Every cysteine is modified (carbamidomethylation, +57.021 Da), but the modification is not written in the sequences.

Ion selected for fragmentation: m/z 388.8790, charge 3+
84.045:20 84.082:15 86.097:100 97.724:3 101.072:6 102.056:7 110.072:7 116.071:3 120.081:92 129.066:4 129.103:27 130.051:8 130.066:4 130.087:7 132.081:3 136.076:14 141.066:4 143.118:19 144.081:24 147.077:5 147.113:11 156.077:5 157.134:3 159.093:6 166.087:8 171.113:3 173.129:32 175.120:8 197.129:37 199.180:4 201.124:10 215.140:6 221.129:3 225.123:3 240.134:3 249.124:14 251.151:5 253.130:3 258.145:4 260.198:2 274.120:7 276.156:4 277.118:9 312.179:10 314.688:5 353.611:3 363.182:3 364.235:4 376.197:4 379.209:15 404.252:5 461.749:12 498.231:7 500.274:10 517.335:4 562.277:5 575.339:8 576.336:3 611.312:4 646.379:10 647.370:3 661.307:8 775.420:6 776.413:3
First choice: ELFEELKEK
Match confidence: 0.99
PTMs: none | Chemical formula: C53H85N11O18 | Calculated mass: 1163.6074 Da | Error: +6.7 ppm | Backbone bonds with an ion: 7 of 8 | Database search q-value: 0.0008 | Order not fixed by the main ion series: E1-L2
Assigned peaks: {"147.113": "y1", "276.156": "y2", "404.252": "y3", "517.335": "y4", "646.379": "y5", "775.420": "y6", "461.749": "y7^2", "129.103": "y1-H2O", "130.087": "y1-NH3", "258.145": "y2-H2O", "314.688": "y5-H2O^2", "379.209": "y6-H2O^2", "225.123": "b2-H2O", "102.056": "a1", "215.140": "a2", "249.124": "int FE-CO", "277.118": "int FE", "500.274": "int EELK", "84.045": "imm E-H2O", "84.082": "imm K-NH3", "86.097": "imm L/I", "120.081": "imm F"}

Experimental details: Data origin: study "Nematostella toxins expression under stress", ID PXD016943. The sample originates from Nematostella vectensis. Experimental condition: material: whole polyps (3 females pooled); strain: North Carolina population; treatment: control (20 °C, normal conditions). The digestion used trypsin. Recorded with HCD fragmentation (instrument: Q Exactive).